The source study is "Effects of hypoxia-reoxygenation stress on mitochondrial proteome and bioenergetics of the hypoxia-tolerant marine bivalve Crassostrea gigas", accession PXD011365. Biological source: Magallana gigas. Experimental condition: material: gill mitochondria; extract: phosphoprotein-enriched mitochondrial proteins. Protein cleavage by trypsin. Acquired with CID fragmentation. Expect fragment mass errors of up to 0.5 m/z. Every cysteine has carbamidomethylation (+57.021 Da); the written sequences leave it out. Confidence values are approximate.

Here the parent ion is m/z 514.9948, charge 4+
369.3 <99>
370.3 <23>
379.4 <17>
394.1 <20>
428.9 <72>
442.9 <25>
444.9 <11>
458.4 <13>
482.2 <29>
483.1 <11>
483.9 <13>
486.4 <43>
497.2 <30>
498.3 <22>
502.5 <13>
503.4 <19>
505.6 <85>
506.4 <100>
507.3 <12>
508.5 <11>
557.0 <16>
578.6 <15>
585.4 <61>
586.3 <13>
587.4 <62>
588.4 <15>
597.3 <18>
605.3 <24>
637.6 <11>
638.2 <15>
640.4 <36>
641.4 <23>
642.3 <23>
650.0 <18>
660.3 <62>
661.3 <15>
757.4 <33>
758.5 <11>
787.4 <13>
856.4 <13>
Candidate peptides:
1. DKKEEEEGGGNPFHNLEK, almost certain, 99%
Modifications: none; Formula: C87H133N25O33; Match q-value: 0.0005; Neutral mass: 2055.950 Da
Ion assignments:
369.3 <99> <n/a>
370.3 <23> <n/a>
379.4 <17> <n/a>
394.1 <20> <n/a>
428.9 <72> <n/a>
442.9 <25> <y7++>
444.9 <11> <b7++>
458.4 <13> <n/a>
482.2 <29> <n/a>
483.1 <11> <n/a>
483.9 <13> <n/a>
486.4 <43> <n/a>
497.2 <30> <n/a>
498.3 <22> <n/a>
502.5 <13> <n/a>
503.4 <19> <y4>
505.6 <85> <n/a>
506.4 <100> <n/a>
507.3 <12> <n/a>
508.5 <11> <n/a>
557.0 <16> <y10++ or b15+++>
578.6 <15> <n/a>
585.4 <61> <y11++>
586.3 <13> <n/a>
587.4 <62> <b11++>
588.4 <15> <n/a>
597.3 <18> <n/a>
605.3 <24> <n/a>
637.6 <11> <n/a>
638.2 <15> <n/a>
640.4 <36> <y5>
641.4 <23> <n/a>
642.3 <23> <n/a>
650.0 <18> <y12++>
660.3 <62> <n/a>
661.3 <15> <n/a>
757.4 <33> <n/a>
758.5 <11> <n/a>
787.4 <13> <y6>
856.4 <13> <n/a>